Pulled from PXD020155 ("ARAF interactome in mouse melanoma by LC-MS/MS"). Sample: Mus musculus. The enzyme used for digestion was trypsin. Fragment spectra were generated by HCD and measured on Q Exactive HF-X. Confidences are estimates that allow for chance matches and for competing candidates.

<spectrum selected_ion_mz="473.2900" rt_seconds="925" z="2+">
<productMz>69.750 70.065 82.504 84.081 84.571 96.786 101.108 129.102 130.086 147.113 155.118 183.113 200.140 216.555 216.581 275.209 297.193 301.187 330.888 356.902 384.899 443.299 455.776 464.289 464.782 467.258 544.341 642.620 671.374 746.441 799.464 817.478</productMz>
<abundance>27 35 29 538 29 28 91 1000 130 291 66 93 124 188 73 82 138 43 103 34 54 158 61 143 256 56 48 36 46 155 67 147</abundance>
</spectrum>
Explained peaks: 147.113 = y1 +K, 275.209 = y2 +K, 443.299 = y4 +PA, 544.341 = y5 +T, 746.441 = y7 +TT, 817.478 = y8 +A, 200.140 = b2 +KA, 301.187 = b3 +T, 671.374 = b7, 799.464 = b8 +K, 129.102 = y1-H2O, 130.086 = y1-NH3, 183.113 = b2-NH3, 101.108 = a1, 464.289 = parent-H2O(2+), 464.782 = parent-NH3(2+), 297.193 = internal PAK, 70.065 = P immonium, 84.081 = K-NH3 immonium
Top candidate: KATTTPAKK - near certain
Molecular formula: C41H76N12O13
Monoisotopic mass: 944.5655 Da
Mass error: -0.0 ppm
Matched intensity: 82%
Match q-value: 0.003
Precursor neutral mass: 944.565 Da